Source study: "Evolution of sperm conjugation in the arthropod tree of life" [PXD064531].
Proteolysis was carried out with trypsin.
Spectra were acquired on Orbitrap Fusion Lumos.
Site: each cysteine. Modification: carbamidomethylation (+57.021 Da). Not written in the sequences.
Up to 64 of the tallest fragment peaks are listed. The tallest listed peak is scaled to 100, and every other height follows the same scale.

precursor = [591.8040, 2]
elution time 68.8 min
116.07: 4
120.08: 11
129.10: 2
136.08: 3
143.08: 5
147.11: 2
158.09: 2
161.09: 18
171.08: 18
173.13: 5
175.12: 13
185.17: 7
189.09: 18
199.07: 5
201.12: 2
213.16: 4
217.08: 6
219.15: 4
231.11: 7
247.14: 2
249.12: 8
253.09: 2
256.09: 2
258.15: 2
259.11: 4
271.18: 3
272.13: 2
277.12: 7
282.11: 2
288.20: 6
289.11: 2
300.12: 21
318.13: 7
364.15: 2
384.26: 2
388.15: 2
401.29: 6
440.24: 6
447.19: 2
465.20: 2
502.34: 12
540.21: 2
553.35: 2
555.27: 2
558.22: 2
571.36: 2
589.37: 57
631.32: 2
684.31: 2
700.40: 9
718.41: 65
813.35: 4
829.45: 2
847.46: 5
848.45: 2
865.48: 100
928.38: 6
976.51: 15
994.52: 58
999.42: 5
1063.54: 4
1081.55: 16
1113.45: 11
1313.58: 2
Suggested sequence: TSEFESTLLR [confident, 99%]
Modified residues: none; Elemental formula: C51H83N13O19; Precursor error: +0.5 ppm; Explained intensity: 82%; Backbone bonds with an ion: 9 of 9; From protein: Malate dehydrogenase (g.33268, A0A1B6EU66); Protein positions: 191-200; Order taken from the database: none
Ion assignments: immonium F 120.08; y1-NH3+ 158.09; a2+ 161.09; b2-H2O+ 171.08; y1+ 175.12; b2+ 189.09; internal SE-H2O 199.07; internal SE 217.08; internal EF-CO 249.12; internal EF-H2O 259.11; y2-NH3+ 271.18; internal EF 277.12; y2+ 288.20; b3-H2O+ 300.12; b3+ 318.13; internal SEF 364.15; y3-NH3+ 384.26; y3+ 401.29; b4-H2O+ 447.19; b4+ 465.20; y4+ 502.34; y5-H2O+ 571.36; y5+ 589.37; y6-H2O+ 700.40; y6+ 718.41; y7-H2O+ 847.46; y7-NH3+ 848.45; y7+ 865.48; y8-H2O+ 976.51; y8+ 994.52; y9-H2O+ 1063.54; y9+ 1081.55
Probable co-eluting peptide: VLFVSINADEEDHQR, charge 3, m/z 591.29; its peaks: b2+ 213.16; y3+ 440.24; y4+ 555.27; y5+ 684.31; y6+ 813.35; y7+ 928.38; y8+ 999.42; y9+ 1113.45; y11+ 1313.58